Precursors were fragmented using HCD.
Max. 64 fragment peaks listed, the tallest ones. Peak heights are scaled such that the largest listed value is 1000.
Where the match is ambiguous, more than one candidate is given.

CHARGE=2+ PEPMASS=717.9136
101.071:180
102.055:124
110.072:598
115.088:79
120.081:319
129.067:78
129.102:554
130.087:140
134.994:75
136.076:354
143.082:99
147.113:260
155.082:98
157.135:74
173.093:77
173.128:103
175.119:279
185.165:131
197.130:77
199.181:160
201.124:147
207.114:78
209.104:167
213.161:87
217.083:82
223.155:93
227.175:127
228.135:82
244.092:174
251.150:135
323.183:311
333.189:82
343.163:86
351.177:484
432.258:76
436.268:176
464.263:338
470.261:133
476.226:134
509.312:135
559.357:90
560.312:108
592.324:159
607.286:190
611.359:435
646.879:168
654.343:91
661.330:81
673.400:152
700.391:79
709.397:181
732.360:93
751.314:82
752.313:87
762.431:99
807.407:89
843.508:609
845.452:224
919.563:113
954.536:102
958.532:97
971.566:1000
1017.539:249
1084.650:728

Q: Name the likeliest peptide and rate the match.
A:
#1 AAAHLQGLIQVASR: 0.99

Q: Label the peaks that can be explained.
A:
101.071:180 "immonium Q"
102.055:124 "?"
110.072:598 "immonium H"
115.088:79 "a2"
120.081:319 "?"
129.067:78 "?"
129.102:554 "?"
130.087:140 "?"
134.994:75 "?"
136.076:354 "?"
143.082:99 "b2"
147.113:260 "?"
155.082:98 "?"
157.135:74 "?"
173.093:77 "?"
173.128:103 "?"
175.119:279 "y1"
185.165:131 "?"
197.130:77 "?"
199.181:160 "LI-CO internal"
201.124:147 "?"
207.114:78 "?"
209.104:167 "AH internal"
213.161:87 "?"
217.083:82 "?"
223.155:93 "HL-CO internal"
227.175:127 "LI internal"
228.135:82 "QV internal"
244.092:174 "?"
251.150:135 "HL internal"
323.183:311 "a4"
333.189:82 "y3"
343.163:86 "?"
351.177:484 "b4"
432.258:76 "y4"
436.268:176 "a5"
464.263:338 "b5"
470.261:133 "?"
476.226:134 "?"
509.312:135 "?"
559.357:90 "?"
560.312:108 "y5"
592.324:159 "b6"
607.286:190 "?"
611.359:435 "y11++"
646.879:168 "y12++"
654.343:91 "?"
661.330:81 "?"
673.400:152 "y6"
700.391:79 "?"
709.397:181 "parent-NH3++"
732.360:93 "?"
751.314:82 "?"
752.313:87 "?"
762.431:99 "b8"
807.407:89 "?"
843.508:609 "y8"
845.452:224 "?"
919.563:113 "?"
954.536:102 "y9-NH3"
958.532:97 "?"
971.566:1000 "y9"
1017.539:249 "?"
1084.650:728 "y10"

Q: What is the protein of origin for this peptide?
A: Acyl-CoA-binding domain-containing protein 6 (ACBD6, Q9BR61), residues 49 to 62.

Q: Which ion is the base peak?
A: m/z 971.566 is due to y9, that is, the last 9 residues (QGLIQVASR), charge 1+.

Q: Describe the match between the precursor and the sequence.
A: Theory gives m/z 717.9124; the error is then +1.6 ppm.